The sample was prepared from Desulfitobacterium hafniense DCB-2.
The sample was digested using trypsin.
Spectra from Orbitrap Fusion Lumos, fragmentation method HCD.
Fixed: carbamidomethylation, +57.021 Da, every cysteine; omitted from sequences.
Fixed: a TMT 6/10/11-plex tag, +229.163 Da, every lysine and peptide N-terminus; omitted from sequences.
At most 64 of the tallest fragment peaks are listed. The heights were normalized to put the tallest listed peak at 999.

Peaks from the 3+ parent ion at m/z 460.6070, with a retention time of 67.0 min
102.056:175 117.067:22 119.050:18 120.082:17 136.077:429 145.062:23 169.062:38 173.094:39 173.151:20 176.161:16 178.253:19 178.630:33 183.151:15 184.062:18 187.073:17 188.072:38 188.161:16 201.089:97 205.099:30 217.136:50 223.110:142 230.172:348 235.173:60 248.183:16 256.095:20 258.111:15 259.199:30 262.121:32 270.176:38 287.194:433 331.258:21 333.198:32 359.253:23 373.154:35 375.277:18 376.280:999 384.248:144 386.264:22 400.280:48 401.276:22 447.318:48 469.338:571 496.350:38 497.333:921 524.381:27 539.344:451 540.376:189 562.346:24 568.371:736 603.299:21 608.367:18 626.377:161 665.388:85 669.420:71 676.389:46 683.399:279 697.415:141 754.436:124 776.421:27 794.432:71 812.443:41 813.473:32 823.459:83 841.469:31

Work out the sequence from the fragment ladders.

The precursor appears at m/z 460.6070 with charge 3+; its neutral mass is 1378.799 Da.

y ladder from the C-terminus, baseline water + proton = 19.018:
y1 376.280: +357.262 = K(+229.16)
y2 539.344: +163.064 = Y
y3 626.377: +87.033 = S
y4 683.399: +57.022 = G
y5 812.443: +129.044 = tentatively E
What is left from the last y ion to MH+: 567.36 = a gap, not read here

Start at 1.007 (a proton) and follow the b series from the N-terminus:
b1 287.194: +286.187 = G with the terminal +229.16
b2 384.248: +97.054 = P
b3 497.333: +113.085 = L/I
b4 568.371: +71.038 = A
b5 697.415: +129.044 = tentatively E
b6 754.436: +57.021 = G
b7 841.469: +87.033 = S
Subtract the last b ion from the whole peptide (MH+, less water): 520.33 = a gap that may be K(+229.16) + Y (this step gives no order)

That gives GPLA<129.044>GSYK; these steps do not settle the rest. Leu and Ile weigh the same, so both are written L.

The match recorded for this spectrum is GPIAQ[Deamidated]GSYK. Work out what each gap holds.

- Q[Deamidated]: calculated 129.043, observed 129.044
Calculated mass 1378.786 Da; observed 1378.799 Da.

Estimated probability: 99%
Peak labels: [(117.067, "int. GS-CO"), (136.077, "imm Y"), (145.062, "int. GS"), (173.094, "int. AQ[Deamidated]-CO"), (187.073, "int. Q[Deamidated]G"), (201.089, "int. AQ[Deamidated]"), (230.172, "cleaved tag"), (258.111, "int. AQ[Deamidated]G"), (259.199, "a1"), (270.176, "y2++"), (287.194, "b1"), (333.198, "y4-H2O++"), (359.253, "y1-NH3"), (376.280, "y1"), (384.248, "b2"), (469.338, "a3"), (497.333, "b3"), (539.344, "y2"), (540.376, "a4"), (568.371, "b4"), (608.367, "y3-H2O"), (626.377, "y3"), (665.388, "y4-H2O"), (669.420, "a5"), (683.399, "y4"), (697.415, "b5"), (754.436, "b6"), (794.432, "y5-H2O"), (812.443, "y5"), (813.473, "a7"), (823.459, "b7-H2O"), (841.469, "b7")]